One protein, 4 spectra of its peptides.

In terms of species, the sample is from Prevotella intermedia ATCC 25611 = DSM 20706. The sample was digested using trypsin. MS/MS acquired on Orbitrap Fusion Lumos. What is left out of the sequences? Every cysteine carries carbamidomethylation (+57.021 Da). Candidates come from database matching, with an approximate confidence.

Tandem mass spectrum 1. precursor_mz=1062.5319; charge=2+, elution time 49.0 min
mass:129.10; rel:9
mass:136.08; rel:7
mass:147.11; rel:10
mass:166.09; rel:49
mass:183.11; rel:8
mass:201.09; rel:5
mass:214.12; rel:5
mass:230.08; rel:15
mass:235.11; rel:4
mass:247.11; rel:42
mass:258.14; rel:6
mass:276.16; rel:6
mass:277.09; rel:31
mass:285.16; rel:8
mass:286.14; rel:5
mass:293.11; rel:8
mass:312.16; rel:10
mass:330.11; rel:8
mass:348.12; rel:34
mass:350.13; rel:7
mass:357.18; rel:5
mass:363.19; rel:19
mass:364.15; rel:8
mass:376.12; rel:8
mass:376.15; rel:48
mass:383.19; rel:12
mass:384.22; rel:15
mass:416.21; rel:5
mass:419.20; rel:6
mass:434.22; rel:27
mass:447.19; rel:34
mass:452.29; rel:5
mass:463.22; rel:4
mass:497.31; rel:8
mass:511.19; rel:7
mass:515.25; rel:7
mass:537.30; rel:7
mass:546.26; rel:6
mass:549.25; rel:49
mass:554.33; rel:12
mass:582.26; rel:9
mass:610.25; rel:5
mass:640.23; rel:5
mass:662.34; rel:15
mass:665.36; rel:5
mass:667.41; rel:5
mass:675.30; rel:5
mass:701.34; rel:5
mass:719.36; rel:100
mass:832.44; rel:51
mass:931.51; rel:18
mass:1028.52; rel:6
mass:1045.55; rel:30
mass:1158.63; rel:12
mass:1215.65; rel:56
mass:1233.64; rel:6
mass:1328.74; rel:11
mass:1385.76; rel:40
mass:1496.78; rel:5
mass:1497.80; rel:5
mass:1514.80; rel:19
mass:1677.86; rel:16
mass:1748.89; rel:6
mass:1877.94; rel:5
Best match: VM[+15.9949]EAYEGLGLNVIGIDASEK
Conf.: 99%
Explained peaks:
y7 719.36
y12 1215.65
y8 832.44
y5 549.25
b3 376.15
b2 247.11
y14 1385.76
internal M[+15.9949]EA 348.12
b4 447.19
internal M[+15.9949]E 277.09
y10 1045.55
y4 434.22
y3 363.19
y15 1514.80
y9 931.51
y16 1677.86
internal GLNV 384.22
y6 662.34
y11 1158.63
b4-CH4SO 383.19
y13 1328.74
b3-CH4SO 312.16
y1 147.11
a5 582.26
y1-H2O 129.10
internal M[+15.9949]EA-H2O 330.11
internal GLN 285.16
internal EAY 364.15
b2-CH4SO 183.11
internal YE 293.11
internal M[+15.9949]EAY 511.19
internal YEG 350.13
immonium Y 136.08
y2-H2O 258.14
y2 276.16
y17 1748.89
b5-CH4SO 546.26
y10-NH3 1028.52
a4 419.20
y15-H2O M+1 1497.80
internal EGLG 357.18
b5 610.25
y4-H2O 416.21
internal NV 214.12
y7-H2O 701.34
y15-H2O 1496.78
b6-CH4SO 675.30
internal EA 201.09
internal GID 286.14
y18 1877.94
internal AY 235.11
internal YEGL 463.22

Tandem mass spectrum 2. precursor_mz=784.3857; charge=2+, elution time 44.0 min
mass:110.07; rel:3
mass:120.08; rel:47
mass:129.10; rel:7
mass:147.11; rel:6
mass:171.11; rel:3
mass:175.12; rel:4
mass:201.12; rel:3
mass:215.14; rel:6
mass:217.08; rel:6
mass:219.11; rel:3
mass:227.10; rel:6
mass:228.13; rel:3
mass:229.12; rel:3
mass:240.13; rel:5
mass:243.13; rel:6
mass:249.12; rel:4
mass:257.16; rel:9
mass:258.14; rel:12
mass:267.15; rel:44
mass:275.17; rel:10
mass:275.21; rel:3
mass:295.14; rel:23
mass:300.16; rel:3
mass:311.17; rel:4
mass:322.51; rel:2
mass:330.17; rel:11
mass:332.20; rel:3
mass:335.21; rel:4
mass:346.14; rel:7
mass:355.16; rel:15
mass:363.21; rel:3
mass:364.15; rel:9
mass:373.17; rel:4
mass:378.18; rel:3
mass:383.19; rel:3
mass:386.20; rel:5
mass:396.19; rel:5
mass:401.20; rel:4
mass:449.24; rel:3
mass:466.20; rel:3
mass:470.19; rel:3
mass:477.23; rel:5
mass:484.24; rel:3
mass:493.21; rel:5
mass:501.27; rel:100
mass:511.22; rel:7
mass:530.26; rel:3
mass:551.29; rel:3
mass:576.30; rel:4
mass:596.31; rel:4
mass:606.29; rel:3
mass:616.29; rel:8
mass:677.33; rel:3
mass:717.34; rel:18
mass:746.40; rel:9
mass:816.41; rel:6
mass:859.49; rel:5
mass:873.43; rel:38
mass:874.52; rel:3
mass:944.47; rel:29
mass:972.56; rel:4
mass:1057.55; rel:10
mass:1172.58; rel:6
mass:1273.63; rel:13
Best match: FFTDLAGVTDPEQK
Conf.: 99%
Explained peaks:
y4 501.27
immonium F 120.08
a2 267.15
y8 873.43
y9 944.47
b2 295.14
y6 717.34
internal PEQ 355.16
y12 1273.63
y2-NH3 258.14
internal TDL 330.17
y2 275.17
y10 1057.55
internal FTD 364.15
y2-H2O 257.16
y5 616.29
b4 511.22
internal FTD-H2O 346.14
y1-H2O 129.10
y7 816.41
y11 1172.58
internal PE 227.10
y1 147.11
internal TD 217.08
b4-H2O 493.21
y3-H2O 386.20
internal FTDL 477.23
b3 396.19
internal FT 249.12
internal GVTD 373.17
internal AGV 228.13
internal VT 201.12
y4-NH3 484.24
b6-H2O 677.33
internal DL 229.12
internal DLA 300.16
b5-H2O 606.29
b3-H2O 378.18
internal DPEQ 470.19
Probable co-eluting peptide: IETGVIHVGDEVELLGLGEDKK/3 at m/z 784.09, with b2 243.13, y2 275.21, b4 401.20, y5 576.30, y7 746.40, y8 859.49

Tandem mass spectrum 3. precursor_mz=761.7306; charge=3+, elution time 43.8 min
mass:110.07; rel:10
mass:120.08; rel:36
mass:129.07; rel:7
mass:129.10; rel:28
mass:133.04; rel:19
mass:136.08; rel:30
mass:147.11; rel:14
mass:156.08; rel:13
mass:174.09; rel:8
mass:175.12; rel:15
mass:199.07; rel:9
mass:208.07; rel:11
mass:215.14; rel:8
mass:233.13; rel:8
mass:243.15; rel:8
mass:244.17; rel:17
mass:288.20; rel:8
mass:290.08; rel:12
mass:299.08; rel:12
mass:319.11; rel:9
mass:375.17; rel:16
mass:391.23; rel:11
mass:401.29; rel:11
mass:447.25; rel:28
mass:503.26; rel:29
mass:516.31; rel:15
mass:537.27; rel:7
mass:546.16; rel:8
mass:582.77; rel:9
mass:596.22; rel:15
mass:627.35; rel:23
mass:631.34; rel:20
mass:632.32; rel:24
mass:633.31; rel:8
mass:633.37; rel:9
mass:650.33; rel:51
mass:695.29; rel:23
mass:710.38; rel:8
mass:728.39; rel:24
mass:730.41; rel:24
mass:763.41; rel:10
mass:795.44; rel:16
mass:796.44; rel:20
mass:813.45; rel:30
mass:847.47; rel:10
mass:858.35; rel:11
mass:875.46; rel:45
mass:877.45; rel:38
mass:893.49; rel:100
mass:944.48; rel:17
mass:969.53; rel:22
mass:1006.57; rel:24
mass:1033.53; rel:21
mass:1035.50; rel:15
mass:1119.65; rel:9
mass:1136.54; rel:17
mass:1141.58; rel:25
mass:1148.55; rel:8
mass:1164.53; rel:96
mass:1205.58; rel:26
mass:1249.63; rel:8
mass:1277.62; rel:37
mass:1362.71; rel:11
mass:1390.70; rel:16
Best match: LRELDTFCEILPYNKFPK
Conf.: 99%
Explained peaks:
y7 893.49
b9 1164.53
internal PYNKF 650.33
b7 875.46
b10 1277.62
immonium F 120.08
immonium Y 136.08
internal PYNK 503.26
y7++ 447.25
y1-H2O 129.10
b6 728.39
y8 1006.57
b5 627.35
y6 796.44
immonium C(cam) 133.04
a9 1136.54
y2 244.17
internal PYN 375.17
b11 1390.70
b8 1035.50
y1 147.11
internal CE 290.08
y3 391.23
a11 1362.71
a7 847.47
b9++ 582.77
y9 1119.65
y5 633.37
internal NK 243.15
b6-H2O 710.38
a10 1249.63

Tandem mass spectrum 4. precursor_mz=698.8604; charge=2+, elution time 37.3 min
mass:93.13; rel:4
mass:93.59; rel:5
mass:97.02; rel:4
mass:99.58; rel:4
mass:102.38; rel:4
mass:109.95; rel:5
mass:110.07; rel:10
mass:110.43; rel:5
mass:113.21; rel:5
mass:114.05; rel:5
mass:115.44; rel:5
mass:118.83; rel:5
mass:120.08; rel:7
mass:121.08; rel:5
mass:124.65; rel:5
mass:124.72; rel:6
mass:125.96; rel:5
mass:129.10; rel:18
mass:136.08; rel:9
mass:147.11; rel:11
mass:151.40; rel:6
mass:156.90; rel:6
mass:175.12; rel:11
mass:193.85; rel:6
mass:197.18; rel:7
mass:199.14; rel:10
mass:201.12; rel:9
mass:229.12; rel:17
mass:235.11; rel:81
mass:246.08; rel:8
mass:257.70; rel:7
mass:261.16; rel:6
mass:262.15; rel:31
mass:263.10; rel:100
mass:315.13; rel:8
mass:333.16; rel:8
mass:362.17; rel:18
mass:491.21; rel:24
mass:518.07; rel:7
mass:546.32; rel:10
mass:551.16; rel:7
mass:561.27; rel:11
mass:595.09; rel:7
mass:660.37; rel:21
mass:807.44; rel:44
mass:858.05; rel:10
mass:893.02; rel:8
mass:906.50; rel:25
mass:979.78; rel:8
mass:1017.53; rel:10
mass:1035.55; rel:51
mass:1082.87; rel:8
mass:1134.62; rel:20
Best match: DFVEVFNAEAKK
Conf.: 99%
Explained peaks:
b2 263.10
a2 235.11
y9 1035.55
y7 807.44
y8 906.50
b4 491.21
y6 660.37
y10 1134.62
y1-H2O 129.10
b3 362.17
internal VE 229.12
y1 147.11
y5 546.32
y9-H2O 1017.53
internal VE-CO 201.12
internal NAE 315.13
internal FNA 333.16
immonium F 120.08

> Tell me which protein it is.
GMP synthase [glutamine-hydrolyzing] (guaA, A0A2D3LLC2).

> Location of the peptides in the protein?
LRELDTFCEILPYNKFPK (21-38), VMEAYEGLGLNVIGIDASEK (258-277), FFTDLAGVTDPEQK (278-291), DFVEVFNAEAKK (298-309).

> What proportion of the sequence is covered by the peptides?
64 of its 513 residues (12%).